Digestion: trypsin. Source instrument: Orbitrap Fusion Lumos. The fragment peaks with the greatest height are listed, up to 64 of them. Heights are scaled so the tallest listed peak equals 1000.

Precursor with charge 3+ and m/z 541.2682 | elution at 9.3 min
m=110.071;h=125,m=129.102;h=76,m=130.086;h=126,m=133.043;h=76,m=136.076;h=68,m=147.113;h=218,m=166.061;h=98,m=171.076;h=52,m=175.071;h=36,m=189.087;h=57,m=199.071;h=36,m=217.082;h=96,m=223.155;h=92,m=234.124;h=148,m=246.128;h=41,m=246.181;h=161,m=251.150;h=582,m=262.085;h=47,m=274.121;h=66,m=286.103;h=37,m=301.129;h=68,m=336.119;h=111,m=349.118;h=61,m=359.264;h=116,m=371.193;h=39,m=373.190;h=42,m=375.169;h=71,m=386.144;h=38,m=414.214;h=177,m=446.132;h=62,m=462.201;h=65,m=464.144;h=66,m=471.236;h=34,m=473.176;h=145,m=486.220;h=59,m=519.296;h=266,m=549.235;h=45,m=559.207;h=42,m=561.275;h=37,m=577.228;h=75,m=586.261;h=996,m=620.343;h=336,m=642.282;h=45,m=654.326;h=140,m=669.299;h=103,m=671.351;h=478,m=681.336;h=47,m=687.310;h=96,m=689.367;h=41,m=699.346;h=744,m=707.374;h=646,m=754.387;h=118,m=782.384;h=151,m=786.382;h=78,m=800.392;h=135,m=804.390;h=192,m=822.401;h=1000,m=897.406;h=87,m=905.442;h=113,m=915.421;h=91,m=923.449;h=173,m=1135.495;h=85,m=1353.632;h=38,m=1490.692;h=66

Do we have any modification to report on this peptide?
Yes: carbamidomethylation on C11.

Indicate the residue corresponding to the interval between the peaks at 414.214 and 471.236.
Here the gap is 57.022, a match for glycine (G) with its residue mass of 57.021.

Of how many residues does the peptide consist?
14 residues.

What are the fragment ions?
147.11 y1 +K | 246.18 y2 +V | 359.26 y3 +L | 519.30 y4 +C[Carbamidomethyl] | 620.34 y5 +T | 707.37 y6 +S | 822.40 y7 +D | 923.45 y8 +T | 251.15 b2 +LH | 414.21 b3 +Y | 471.24 b4 +G | 586.26 b5 +D | 699.35 b6 +L | 800.39 b7 +T | 915.42 b8 +D | 129.10 y1-18 | 130.09 y1-17 | 689.37 y6-18 | 804.39 y7-18 | 905.44 y8-18 | 1353.63 y12-18 | 1490.69 y13-18 | 681.34 b6-18 | 782.38 b7-18 | 897.41 b8-18 | 223.16 a2 | 671.35 a6 | 171.08 int. ST-18 | 189.09 int. ST | 199.07 int. TD-18 | 217.08 int. TD | 246.13 int. C[Carbamidomethyl]L-28 | 262.09 int. TC[Carbamidomethyl] | 274.12 int. C[Carbamidomethyl]L | 301.13 int. HY | 336.12 int. YGD | 349.12 int. STC[Carbamidomethyl] | 373.19 int. C[Carbamidomethyl]LV | 375.17 int. TC[Carbamidomethyl]L | 462.20 int. STC[Carbamidomethyl]L | 464.14 int. DSTC[Carbamidomethyl] | 473.18 int. HYGD | 110.07 H immonium | 133.04 C(cam) immonium | 136.08 Y immonium

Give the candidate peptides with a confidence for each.
LHYGDLTDSTC[Carbamidomethyl]LVK [high, 99%]

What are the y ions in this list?
y1, y2, y3, y4, y5, y6, y7 and y8.

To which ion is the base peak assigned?
The signal at m/z 822.401 corresponds to y7, namely the last 7 residues (DSTCLVK), charge 1+.

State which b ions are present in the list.
b2, b3, b4, b5, b6, b7 and b8.